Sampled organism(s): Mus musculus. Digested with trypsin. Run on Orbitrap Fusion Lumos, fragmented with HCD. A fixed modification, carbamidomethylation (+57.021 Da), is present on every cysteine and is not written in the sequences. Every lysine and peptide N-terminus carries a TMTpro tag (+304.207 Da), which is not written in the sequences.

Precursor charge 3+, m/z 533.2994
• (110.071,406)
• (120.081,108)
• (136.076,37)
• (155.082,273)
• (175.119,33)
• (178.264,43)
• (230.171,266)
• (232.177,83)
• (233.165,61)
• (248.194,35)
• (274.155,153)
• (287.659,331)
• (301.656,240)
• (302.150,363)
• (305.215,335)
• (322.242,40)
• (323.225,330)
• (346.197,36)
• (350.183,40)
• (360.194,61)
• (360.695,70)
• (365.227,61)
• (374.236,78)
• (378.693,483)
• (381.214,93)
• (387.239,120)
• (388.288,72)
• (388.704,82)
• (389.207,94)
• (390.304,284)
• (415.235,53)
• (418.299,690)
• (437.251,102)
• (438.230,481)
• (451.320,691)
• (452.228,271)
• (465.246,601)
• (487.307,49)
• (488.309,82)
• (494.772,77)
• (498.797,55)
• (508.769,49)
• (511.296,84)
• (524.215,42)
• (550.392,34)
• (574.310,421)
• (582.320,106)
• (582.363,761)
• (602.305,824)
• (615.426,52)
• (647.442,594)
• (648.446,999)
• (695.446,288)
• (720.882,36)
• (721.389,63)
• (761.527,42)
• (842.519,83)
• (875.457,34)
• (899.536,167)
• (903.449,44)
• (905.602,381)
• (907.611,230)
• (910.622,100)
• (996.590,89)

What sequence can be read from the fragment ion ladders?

The precursor, m/z 533.2994 with charge state 3+, has neutral mass 1596.876 Da.

From a start of water plus a proton (19.018), the y ions read from the C-terminal end:
y1 451.320: +432.302 = K(+304.21)
y2 582.363: +131.043 = M
y3 695.446: +113.083 = L/I
y4 842.519: +147.073 = F
y5 899.536: +57.017 = G
y6 996.590: +97.054 = P
Subtracting the last y ion from MH+: 601.29 = possibly C(+57.02) + H, after taking off the terminal +304.21

b ions, from the N-terminus, starting at a proton (1.007):
b1 465.246: +464.239 = C(+57.02) with the terminal +304.21
b2 602.305: +137.059 = H
b 903.449: +301.144 = an unresolved gap
What remains between the final b ion and the whole peptide (MH+, less water)? 676.42 = an unresolved gap

The matching peptide is CHPGFIMK; 1596.877 Da is its calculated mass. Caveat: nothing in these steps tells L from I.

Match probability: 0.99
Fragment matches: 451.320 is y1; 582.363 is y2; 695.446 is y3; 842.519 is y4; 899.536 is y5; 996.590 is y6; 498.797 is y6^2; 465.246 is b1; 602.305 is b2; 301.656 is b2^2; 350.183 is b3^2; 378.693 is b4^2; 903.449 is b5; 452.228 is b5^2; 508.769 is b6^2; 437.251 is a1; 574.310 is a2; 875.457 is a5; 155.082 is int. PG; 302.150 is int. PGF; 415.235 is int. PGFI; 110.071 is H immonium; 120.081 is F immonium; 305.215 is intact tag